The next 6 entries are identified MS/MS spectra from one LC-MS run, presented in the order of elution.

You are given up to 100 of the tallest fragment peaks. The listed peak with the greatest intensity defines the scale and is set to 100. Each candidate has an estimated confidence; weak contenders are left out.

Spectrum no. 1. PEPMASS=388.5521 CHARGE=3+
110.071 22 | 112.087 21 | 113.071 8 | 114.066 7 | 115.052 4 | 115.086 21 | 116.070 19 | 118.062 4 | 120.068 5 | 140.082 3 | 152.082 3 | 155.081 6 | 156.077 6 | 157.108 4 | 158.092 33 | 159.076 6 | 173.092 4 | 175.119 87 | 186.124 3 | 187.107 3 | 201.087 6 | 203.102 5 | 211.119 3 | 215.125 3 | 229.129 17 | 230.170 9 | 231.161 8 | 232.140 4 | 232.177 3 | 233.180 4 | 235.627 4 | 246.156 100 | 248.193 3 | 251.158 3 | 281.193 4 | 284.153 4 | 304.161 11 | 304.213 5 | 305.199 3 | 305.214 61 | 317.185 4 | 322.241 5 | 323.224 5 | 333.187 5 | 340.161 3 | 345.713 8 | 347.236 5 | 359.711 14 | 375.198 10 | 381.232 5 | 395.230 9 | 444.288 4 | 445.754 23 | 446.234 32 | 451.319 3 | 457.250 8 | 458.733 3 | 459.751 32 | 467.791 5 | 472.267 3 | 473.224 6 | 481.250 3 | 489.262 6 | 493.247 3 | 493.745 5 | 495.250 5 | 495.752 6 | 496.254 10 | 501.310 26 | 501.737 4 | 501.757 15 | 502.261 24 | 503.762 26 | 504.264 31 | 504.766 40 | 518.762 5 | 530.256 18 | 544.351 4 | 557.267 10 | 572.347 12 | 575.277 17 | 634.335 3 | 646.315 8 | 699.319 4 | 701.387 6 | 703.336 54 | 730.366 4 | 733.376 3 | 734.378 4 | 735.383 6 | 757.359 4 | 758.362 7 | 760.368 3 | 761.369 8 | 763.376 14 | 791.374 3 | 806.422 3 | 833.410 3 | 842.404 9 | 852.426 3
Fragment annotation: y1 +R = 175.119 | y2 +A = 246.156 | y3 +E = 375.198 | y4 +A = 446.234 | y5 +E = 575.277 | y6 +A = 646.315 | y7 +G = 703.336 | b1^2 +[TMTpro]-R = 231.161 | b4^2 +GAE = 359.711 | b5^2 +A = 395.230 | b6^2 +E = 459.751 | y1-H2O = 157.108 | y1-NH3 = 158.092 | y2-NH3 = 229.129 | y5-H2O = 557.267 | b2-NH3 = 501.310 | b2-NH3^2 = 251.158 | b3-NH3 = 572.347 | b4-NH3 = 701.387 | internal AE-CO = 173.092 | internal AE = 201.087 | R-NH3 immonium = 112.087 | whole tag = 305.214
Likeliest peptide: [TMTpro]-RGAEAEAR
Reliability: high
Lower-ranked matches: none in contention
Monoisotopic mass: 1162.6379 Da; Matched intensity: 50%

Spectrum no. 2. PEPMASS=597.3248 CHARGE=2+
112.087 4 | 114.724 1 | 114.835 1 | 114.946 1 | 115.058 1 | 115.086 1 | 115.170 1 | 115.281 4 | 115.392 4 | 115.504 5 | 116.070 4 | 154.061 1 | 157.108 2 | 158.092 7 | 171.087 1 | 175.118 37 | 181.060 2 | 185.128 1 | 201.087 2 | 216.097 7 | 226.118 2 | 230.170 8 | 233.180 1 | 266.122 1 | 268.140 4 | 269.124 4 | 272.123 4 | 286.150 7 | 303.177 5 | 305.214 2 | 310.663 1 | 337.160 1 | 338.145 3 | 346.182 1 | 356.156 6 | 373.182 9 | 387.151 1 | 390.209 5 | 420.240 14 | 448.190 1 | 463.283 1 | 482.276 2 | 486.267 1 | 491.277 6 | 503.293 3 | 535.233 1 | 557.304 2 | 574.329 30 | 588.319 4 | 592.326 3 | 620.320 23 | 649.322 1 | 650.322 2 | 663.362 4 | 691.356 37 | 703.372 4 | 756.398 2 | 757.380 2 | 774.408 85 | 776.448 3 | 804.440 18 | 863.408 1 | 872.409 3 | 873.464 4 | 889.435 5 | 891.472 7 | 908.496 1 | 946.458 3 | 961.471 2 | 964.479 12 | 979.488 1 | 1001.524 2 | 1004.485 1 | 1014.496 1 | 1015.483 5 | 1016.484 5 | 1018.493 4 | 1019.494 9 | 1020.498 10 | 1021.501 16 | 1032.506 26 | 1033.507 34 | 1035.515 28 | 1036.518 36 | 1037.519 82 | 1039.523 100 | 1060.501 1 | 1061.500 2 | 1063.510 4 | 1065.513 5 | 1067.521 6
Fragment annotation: y1 +R = 175.118 | y2 +Q = 303.177 | y3 +S = 390.209 | y4 +L = 503.293 | y5 +A = 574.329 | y6 +E = 703.372 | y7 +A = 774.408 | b1 +[TMTpro]-D = 420.240 | b2 +A = 491.277 | b3 +E = 620.320 | b4 +A = 691.356 | b5 +L = 804.440 | b6 +S = 891.472 | y1-H2O = 157.108 | y1-NH3 = 158.092 | y2-NH3 = 286.150 | y3-NH3 = 373.182 | y4-NH3 = 486.267 | y5-NH3 = 557.304 | y7-H2O = 756.398 | y7-NH3 = 757.380 | b6-H2O = 873.464 | b7-H2O = 1001.524 | a2 = 463.283 | a3 = 592.326 | a4 = 663.362 | a5 = 776.448 | parent-H2O^2 = 588.319 | internal AEA = 272.123 | R-NH3 immonium = 112.087 | whole tag = 305.214
Likeliest peptide: [TMTpro]-DAEALSQR
Reliability: high
Lower-ranked matches: none in contention
Monoisotopic mass: 1192.6373 Da; Matched intensity: 41%

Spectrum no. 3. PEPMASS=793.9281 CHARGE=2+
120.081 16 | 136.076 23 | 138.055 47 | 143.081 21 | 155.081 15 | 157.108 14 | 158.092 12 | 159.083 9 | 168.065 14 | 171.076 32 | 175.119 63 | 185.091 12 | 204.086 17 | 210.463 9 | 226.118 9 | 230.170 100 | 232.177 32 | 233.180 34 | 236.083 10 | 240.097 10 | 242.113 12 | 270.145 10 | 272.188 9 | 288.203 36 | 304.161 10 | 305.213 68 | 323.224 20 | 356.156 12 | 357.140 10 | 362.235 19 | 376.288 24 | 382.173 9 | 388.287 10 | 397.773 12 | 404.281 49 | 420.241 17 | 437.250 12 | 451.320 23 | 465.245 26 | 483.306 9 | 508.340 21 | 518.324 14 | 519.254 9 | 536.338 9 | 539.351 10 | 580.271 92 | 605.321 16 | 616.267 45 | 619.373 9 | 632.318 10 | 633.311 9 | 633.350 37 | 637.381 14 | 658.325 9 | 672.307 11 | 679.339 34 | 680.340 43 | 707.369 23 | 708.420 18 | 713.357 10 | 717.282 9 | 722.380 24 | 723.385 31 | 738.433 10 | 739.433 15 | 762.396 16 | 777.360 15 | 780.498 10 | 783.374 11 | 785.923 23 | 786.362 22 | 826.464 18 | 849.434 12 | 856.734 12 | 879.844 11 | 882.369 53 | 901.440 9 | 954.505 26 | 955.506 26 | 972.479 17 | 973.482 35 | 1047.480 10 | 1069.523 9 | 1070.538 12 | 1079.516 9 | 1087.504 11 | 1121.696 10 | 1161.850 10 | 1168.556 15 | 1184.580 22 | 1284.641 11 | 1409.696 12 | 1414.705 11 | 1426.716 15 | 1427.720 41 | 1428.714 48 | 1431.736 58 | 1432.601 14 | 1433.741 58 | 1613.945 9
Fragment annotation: y1 +K[TMTpro] = 451.320 | y2 +G = 508.340 | y3 +E = 637.381 | y4 +T = 738.433 | y6 +ES = 954.505 | y7 +D = 1069.523 | b1 +[TMTpro]-V = 404.281 | b2 +N = 518.324 | b3 +D = 633.350 | b4 +E = 762.396 | b5 +S = 849.434 | b7 +TE = 1079.516 | y3-H2O = 619.373 | a1 = 376.288 | whole tag = 305.213 | y6 M+1 = 955.506
Likeliest peptide: [TMTpro]-VNDESTEGK[TMTpro]
Reliability: fairly high
Lower-ranked matches: none in contention
Monoisotopic mass: 1585.8445 Da; Matched intensity: 17%

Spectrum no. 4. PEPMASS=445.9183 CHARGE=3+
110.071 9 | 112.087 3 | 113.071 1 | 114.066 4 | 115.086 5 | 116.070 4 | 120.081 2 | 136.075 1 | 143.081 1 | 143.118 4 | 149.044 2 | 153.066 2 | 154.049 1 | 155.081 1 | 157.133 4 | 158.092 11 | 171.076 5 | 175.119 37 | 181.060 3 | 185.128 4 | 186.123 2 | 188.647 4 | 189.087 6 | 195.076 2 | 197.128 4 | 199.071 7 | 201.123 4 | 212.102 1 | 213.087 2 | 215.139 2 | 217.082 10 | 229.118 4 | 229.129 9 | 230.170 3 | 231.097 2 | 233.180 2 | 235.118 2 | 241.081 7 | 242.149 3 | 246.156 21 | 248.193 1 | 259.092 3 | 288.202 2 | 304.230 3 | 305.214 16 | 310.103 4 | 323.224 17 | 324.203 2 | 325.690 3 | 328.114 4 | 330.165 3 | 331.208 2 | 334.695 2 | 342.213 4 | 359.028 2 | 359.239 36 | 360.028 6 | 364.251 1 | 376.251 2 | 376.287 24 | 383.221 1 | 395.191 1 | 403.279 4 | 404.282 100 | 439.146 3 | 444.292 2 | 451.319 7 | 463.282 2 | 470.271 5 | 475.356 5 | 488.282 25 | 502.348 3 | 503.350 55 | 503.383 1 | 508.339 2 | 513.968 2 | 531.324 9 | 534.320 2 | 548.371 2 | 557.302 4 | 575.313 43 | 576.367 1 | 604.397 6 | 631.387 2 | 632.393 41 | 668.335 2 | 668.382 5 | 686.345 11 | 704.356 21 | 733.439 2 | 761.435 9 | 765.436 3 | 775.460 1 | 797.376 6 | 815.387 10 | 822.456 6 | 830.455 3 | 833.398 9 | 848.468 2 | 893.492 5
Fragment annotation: y1 +R = 175.119 | y2 +A = 246.156 | y3 +L = 359.239 | y4 +E = 488.282 | y5 +S = 575.313 | y6 +E = 704.356 | y7 +E = 833.398 | b1 +[TMTpro]-V = 404.282 | b2 +V = 503.350 | b3 +E = 632.393 | b4 +E = 761.435 | b5 +S = 848.468 | y1-NH3 = 158.092 | y2-NH3 = 229.129 | y3-NH3 = 342.213 | y4-H2O = 470.271 | y5-H2O = 557.302 | y6-H2O = 686.345 | y7-H2O = 815.387 | b5-H2O = 830.455 | a1 = 376.287 | a2 = 475.356 | a3 = 604.397 | a4 = 733.439 | internal LA-CO = 157.133 | internal LA = 185.128 | internal ES-CO = 189.087 | internal ES-H2O = 199.071 | internal VE-CO = 201.123 | internal ES = 217.082 | internal VE = 229.118 | internal EE-CO = 231.097 | internal EE-H2O = 241.081 | internal EE = 259.092 | internal SEL = 330.165 | R-NH3 immonium = 112.087 | whole tag = 305.214
Likeliest peptide: [TMTpro]-VVEESELAR
Reliability: high
Lower-ranked matches: none in contention
Monoisotopic mass: 1334.7366 Da; Matched intensity: 74%
Likely interfering peptide: [TMTpro]-AGLAASLAGPHSIVGR, charge 4, m/z 446.01; its peaks: y3 = 331.208 | y4 = 444.292 | y5 = 531.324 | y6 = 668.382 | y7 = 765.436 | b6 = 775.460 | y8 = 822.456 | y9 = 893.492

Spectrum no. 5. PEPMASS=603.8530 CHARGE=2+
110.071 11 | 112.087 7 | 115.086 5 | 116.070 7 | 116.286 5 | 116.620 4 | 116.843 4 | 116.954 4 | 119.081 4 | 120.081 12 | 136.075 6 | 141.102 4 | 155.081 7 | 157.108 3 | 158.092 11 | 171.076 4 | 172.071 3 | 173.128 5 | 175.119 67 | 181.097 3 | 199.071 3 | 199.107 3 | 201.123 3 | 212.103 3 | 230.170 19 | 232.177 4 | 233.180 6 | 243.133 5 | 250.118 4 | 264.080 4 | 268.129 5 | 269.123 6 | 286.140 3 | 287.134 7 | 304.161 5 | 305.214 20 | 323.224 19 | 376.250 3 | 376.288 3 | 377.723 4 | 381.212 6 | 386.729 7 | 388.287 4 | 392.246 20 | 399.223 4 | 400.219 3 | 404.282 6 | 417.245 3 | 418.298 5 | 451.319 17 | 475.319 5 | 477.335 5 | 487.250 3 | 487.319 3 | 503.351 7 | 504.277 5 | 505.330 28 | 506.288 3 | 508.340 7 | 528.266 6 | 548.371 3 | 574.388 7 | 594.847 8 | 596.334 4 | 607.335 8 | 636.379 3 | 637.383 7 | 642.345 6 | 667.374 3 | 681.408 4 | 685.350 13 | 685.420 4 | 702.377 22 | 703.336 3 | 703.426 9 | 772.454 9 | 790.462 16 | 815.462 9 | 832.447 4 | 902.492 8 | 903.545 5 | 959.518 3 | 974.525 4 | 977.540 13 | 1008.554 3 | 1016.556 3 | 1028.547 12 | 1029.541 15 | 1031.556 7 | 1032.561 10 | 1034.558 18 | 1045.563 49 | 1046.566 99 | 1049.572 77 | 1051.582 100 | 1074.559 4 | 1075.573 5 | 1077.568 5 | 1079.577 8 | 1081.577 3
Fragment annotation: y1 +R = 175.119 | y2 +E = 304.161 | y3 +L = 417.245 | y4 +S = 504.277 | y6 +PT = 702.377 | y7 +L = 815.462 | b1 +[TMTpro]-S = 392.246 | b2 +L = 505.330 | b4 +PT = 703.426 | b5 +S = 790.462 | b6 +L = 903.545 | y1-H2O = 157.108 | y1-NH3 = 158.092 | y2-NH3 = 287.134 | y3-NH3 = 400.219 | y4-NH3 = 487.250 | y6-NH3 = 685.350 | b2-H2O = 487.319 | b4-H2O = 685.420 | b5-H2O = 772.454 | a2 = 477.335 | a3 = 574.388 | parent-H2O^2 = 594.847 | internal PTS-H2O = 268.129 | internal PTS = 286.140 | internal LPTS = 399.223 | internal PTSLE = 528.266 | R-NH3 immonium = 112.087 | whole tag = 305.214
Likeliest peptide: [TMTpro]-SLPTSLER
Reliability: high
Lower-ranked matches: none in contention
Monoisotopic mass: 1205.6940 Da; Matched intensity: 30%

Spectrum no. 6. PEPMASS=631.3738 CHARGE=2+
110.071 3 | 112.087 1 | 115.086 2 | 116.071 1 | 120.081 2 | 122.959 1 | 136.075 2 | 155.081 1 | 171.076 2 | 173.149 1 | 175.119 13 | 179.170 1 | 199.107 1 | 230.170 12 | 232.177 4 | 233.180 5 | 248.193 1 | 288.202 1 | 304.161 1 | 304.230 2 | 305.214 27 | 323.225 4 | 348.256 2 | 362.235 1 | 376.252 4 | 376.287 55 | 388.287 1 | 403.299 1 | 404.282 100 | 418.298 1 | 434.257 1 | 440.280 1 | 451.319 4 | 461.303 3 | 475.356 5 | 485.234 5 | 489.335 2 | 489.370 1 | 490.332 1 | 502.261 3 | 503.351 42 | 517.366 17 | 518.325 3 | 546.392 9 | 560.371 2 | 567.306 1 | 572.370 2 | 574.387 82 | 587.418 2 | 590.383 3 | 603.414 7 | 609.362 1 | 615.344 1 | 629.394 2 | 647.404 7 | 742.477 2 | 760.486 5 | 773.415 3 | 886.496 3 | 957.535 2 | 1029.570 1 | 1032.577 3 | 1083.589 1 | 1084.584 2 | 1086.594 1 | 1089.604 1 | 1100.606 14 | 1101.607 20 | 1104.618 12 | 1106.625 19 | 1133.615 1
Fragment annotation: y1 +R = 175.119 | y2 +E = 304.161 | y4 +PT = 502.261 | y5 +I = 615.344 | y7 +AS = 773.415 | y8 +I = 886.496 | b1 +[TMTpro]-A = 376.252 | b2 +I = 489.335 | b3 +A = 560.371 | b4 +S = 647.404 | b5 +I = 760.486 | y4-NH3 = 485.234 | b4-H2O = 629.394 | b5-H2O = 742.477 | a1 = 348.256 | R-NH3 immonium = 112.087 | whole tag = 305.214
Likeliest peptide: [TMTpro]-AIASIPTER
Reliability: fairly high
Lower-ranked matches: none in contention
Monoisotopic mass: 1260.7362 Da; Matched intensity: 15%

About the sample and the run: Origin (species): Homo sapiens. The digest was prepared with trypsin. Spectra were recorded on Orbitrap Exploris 480 using HCD fragmentation.